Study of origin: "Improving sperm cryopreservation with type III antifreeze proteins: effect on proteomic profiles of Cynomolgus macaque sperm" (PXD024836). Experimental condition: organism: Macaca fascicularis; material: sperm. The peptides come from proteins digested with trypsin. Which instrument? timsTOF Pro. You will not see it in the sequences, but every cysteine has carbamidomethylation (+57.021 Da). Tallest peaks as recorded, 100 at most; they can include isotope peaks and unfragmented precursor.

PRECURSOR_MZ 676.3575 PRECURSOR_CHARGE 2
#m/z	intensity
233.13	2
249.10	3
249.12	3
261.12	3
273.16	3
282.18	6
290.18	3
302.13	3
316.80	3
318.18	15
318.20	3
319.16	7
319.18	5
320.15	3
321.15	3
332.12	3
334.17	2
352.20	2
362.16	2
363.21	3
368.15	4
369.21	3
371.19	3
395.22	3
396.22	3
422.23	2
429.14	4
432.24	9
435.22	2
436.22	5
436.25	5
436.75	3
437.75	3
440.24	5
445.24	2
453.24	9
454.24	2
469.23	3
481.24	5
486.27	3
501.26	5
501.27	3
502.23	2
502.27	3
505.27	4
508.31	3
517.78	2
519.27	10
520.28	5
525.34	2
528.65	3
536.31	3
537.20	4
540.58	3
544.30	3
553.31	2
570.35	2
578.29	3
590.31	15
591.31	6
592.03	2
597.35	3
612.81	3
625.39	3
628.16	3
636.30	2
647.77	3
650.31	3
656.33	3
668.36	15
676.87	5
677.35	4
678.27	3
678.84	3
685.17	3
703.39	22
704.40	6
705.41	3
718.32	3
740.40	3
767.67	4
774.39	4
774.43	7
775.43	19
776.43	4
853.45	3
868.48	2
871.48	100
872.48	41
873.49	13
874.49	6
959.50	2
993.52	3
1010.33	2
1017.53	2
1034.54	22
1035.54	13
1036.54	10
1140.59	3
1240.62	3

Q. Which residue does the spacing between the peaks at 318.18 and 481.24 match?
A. The interval measures 163.06 and matches tyrosine (Y), residue mass 163.06.

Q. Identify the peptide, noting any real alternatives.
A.
1) FGIYPALASLN(deam)GK (90%)

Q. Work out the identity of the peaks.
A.
* 282.18 = PAL internal
* 290.18 = a3
* 302.13 = y3-NH3
* 318.18 = b3
* 319.16 = y3
* 352.20 = y7(2+)
* 432.24 = y4
* 436.25 = y9(2+)
* 436.75 = y9(2+) 13C
* 445.24 = IYPA internal
* 453.24 = a4
* 481.24 = b4
* 501.27 = y5-H2O
* 517.78 = y10(2+)
* 519.27 = y5
* 520.28 = y5 13C
* 578.29 = b5
* 590.31 = y6
* 591.31 = y6 13C
* 703.39 = y7
* 704.40 = y7 13C
* 705.41 = y7 13C2
* 774.43 = y8
* 853.45 = y9-H2O
* 871.48 = y9
* 872.48 = y9 13C
* 873.49 = y9 13C2
* 874.49 = y9 13C3
* 1017.53 = y10-NH3
* 1034.54 = y10
* 1035.54 = y10 13C
* 1036.54 = y10 13C2

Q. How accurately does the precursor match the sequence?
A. The expected m/z is 676.3665, making the error -13.2 ppm.

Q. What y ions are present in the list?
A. y3, y4, y5, y6, y7, y8, y9 and y10.

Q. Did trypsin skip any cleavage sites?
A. Missed cleavages: none.

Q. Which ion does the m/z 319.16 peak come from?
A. The annotation at m/z 319.16 is y3, which stands for the last 3 residues (NGK), charge 1+.